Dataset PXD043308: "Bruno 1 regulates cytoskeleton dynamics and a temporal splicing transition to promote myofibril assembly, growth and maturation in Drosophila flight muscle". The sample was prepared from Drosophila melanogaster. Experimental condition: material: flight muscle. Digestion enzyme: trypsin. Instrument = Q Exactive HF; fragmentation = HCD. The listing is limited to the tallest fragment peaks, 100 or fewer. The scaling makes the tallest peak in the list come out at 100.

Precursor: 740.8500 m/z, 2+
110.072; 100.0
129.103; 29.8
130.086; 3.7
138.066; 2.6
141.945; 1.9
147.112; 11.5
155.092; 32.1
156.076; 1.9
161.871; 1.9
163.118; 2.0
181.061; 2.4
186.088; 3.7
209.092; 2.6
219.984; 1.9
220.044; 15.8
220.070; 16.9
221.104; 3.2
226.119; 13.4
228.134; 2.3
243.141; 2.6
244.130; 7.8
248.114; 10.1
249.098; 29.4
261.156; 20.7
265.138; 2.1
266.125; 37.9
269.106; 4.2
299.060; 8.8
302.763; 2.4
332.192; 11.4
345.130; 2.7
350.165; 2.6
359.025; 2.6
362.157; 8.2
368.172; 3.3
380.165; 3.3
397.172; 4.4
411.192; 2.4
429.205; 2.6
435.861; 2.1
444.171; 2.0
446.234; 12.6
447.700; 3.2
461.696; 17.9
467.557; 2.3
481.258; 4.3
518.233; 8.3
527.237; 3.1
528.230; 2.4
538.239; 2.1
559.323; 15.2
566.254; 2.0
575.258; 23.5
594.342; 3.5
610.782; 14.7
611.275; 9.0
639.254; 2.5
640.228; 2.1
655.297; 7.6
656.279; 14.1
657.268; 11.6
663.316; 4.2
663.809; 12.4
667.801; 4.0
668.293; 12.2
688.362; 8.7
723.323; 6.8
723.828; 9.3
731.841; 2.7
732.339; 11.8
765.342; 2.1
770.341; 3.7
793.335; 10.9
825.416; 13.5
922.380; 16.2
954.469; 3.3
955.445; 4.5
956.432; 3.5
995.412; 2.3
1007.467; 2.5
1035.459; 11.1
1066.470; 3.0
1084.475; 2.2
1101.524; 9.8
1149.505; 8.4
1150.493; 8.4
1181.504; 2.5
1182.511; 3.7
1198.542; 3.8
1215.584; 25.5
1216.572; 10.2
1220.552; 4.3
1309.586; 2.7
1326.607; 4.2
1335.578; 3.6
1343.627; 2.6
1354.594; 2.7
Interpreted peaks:
* 147.112 = y1
* 261.156 = y2
* 332.192 = y3
* 446.234 = y4
* 559.323 = y5
* 688.362 = y6
* 825.416 = y7
* 954.469 = y8
* 1101.524 = y9
* 1215.584 = y10
* 1343.627 = y11
* 266.125 = b2
* 380.165 = b3
* 527.237 = b4
* 656.279 = b5
* 793.335 = b6
* 397.172 = b6++
* 922.380 = b7
* 461.696 = b7++
* 1035.459 = b8
* 518.233 = b8++
* 1149.505 = b9
* 575.258 = b9++
* 1220.552 = b10
* 610.782 = b10++
* 667.801 = b11++
* 129.103 = y1-H2O
* 130.086 = y1-NH3
* 244.130 = y2-NH3
* 429.205 = y4-NH3
* 1198.542 = y10-NH3
* 1326.607 = y11-NH3
* 663.316 = y11-H2O++
* 663.809 = y11-NH3++
* 248.114 = b2-H2O
* 249.098 = b2-NH3
* 362.157 = b3-H2O
* 639.254 = b5-NH3
* 566.254 = b9-H2O++
* 765.342 = a6
* 1007.467 = a8
* 731.841 = precursor-H2O++
* 732.339 = precursor-NH3++
* 186.088 = NA internal
* 228.134 = LN internal
* 110.072 = imm(H)
Assignment: HQNFEHELNANK
Conf.: 99%
Monoisotopic mass: 1479.6855 Da
From protein: Spectrin alpha chain (alpha-Spec, P13395)
Protein's organism: Drosophila melanogaster
Order taken from the database: none